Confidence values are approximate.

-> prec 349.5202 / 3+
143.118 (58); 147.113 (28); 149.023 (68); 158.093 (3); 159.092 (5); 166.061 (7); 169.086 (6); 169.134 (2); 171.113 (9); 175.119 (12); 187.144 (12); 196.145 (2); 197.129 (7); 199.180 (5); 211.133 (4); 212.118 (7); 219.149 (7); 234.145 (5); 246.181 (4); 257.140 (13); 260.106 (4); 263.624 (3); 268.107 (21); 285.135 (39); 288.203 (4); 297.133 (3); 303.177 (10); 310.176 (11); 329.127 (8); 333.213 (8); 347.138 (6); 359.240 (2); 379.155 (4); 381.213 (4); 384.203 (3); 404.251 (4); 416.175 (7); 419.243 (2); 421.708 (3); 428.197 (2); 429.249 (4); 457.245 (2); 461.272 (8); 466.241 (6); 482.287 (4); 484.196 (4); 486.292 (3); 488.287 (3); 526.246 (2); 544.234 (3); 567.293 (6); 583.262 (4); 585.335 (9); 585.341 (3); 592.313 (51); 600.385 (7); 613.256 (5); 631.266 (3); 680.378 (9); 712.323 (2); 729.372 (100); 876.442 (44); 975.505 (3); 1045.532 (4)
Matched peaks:
147.11 y1+
246.18 y2+
333.21 y3+
461.27 y4+
592.31 y5+
729.37 y6+
876.44 y7+
975.51 y8+
171.11 b2+
143.12 a2+
257.14 internal FH-CO
260.11 internal MQ
285.14 internal FH
329.13 internal MQS-H2O
347.14 internal MQS
384.20 internal VFH
416.18 internal FHM
484.20 internal HMQS
544.23 internal FHMQ
Sequence: AVFHMQSVK [99%]
Modifications: none
Elemental formula: C47H75N13O12S
Theoretical neutral mass: 1045.5379 Da
Matched intensity: 57%
Backbone bonds with an ion: 8 of 8
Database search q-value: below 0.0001
Source protein: RING finger protein unkempt homolog (Unk, Q8BL48)

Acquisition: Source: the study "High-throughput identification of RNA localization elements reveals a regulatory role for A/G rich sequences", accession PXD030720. The origin of the sample is Mus musculus. The sample: material: RNA pull-down eluate from differentiated neuronal cell lysate; extract: desthiobiotinylated RNA affinity purification. Protein digestion was performed with trypsin. Instrument | Q Exactive HF. Processing: isotope clusters collapsed and converted to charge 1; other peaks left as measured.